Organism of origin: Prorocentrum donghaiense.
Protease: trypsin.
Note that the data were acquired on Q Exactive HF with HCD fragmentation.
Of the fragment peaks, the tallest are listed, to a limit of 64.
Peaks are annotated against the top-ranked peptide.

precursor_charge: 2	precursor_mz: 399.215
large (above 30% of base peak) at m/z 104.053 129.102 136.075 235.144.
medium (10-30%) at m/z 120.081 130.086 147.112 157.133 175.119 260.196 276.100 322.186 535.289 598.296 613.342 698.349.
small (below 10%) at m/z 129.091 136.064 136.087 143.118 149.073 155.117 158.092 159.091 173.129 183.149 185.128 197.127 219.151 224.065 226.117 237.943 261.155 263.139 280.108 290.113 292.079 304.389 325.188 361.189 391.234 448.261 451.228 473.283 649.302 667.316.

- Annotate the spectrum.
  104.053 = immonium M; 129.102 = y1-H2O; 130.086 = y1-NH3; 136.075 = immonium Y; 147.112 = y1; 235.144 = a2; 260.196 = y2; 263.139 = b2; 276.100 = internal SGM; 391.234 = y3; 448.261 = y4; 535.289 = y5; 698.349 = y6

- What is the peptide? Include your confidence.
  VYSGMIK, 99%

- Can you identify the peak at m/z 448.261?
  For m/z 448.261, the assignment is y4: the last 4 residues (GMIK), charge 1+.

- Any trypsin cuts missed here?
  Zero.

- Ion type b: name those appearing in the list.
  b2.

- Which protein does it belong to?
  CSD domain-containing protein (PCOR1329_LOCUS16914, A0ABN9R443, Prorocentrum cordatum), residues 65 to 71.